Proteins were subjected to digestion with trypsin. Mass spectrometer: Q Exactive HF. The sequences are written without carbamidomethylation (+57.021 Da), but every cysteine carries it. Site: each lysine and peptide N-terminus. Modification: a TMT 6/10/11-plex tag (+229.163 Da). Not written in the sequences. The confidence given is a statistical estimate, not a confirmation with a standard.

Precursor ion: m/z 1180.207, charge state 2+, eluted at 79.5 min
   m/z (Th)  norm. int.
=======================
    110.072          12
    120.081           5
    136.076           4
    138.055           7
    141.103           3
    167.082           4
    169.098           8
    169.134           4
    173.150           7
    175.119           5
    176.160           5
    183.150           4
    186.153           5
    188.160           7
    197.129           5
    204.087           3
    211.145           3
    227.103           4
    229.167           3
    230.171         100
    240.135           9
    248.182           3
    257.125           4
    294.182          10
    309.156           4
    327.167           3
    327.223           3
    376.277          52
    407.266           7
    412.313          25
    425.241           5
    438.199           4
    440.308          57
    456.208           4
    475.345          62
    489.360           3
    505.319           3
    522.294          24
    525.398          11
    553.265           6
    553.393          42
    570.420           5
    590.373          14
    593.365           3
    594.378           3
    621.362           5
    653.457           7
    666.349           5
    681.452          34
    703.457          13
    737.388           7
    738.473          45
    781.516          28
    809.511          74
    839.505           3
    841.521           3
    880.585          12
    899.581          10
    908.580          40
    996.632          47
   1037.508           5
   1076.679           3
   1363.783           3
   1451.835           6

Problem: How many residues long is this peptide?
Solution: 19 residues long.

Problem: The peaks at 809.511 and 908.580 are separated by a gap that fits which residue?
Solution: Here the gap is 99.069, a match for valine (V) with its residue mass of 99.068.

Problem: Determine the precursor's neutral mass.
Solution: It comes to 2358.399 Da, via (m/z − 1.00728) × 2.

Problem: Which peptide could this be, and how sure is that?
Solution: PLLQGAVPAASEPPVLDVK
Assignment confidence: 99%

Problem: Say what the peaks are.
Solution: [(230.17, "whole tag"), (809.51, "b6"), (475.35, "y2"), (440.31, "b2"), (376.28, "y1"), (996.63, "y7"), (738.47, "b5"), (553.39, "b3"), (908.58, "b7"), (681.45, "b4"), (781.52, "a6"), (412.31, "a2"), (522.29, "int. PPVLD"), (590.37, "y3"), (703.46, "y4"), (880.59, "a7"), (525.40, "a3"), (899.58, "y6"), (294.18, "int. PPV"), (240.14, "int. PAA"), (169.10, "int. PA"), (407.27, "int. PPVL"), (653.46, "a4"), (1451.84, "y12"), (553.27, "int. PAASEP"), (197.13, "int. VP"), (621.36, "int. PPVLDV"), (425.24, "int. PVLD"), (169.13, "int. VP-CO"), (456.21, "int. PAASE"), (227.10, "int. EP"), (257.13, "int. QGA"), (1363.78, "b12"), (327.17, "int. PAAS"), (141.10, "int. PA-CO"), (327.22, "b1"), (1076.68, "b9")]

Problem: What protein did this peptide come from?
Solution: Cytochrome b-c1 complex subunit Rieske, mitochondrial (Uqcrfs1, Q9CR68), residues 28 to 46.

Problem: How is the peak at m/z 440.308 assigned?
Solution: m/z 440.308 = b2; the first 2 residues (PL), charge 1+.

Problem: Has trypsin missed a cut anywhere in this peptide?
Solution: No missed sites.

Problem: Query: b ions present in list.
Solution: b1, b2, b3, b4, b5, b6, b7, b9 and b12.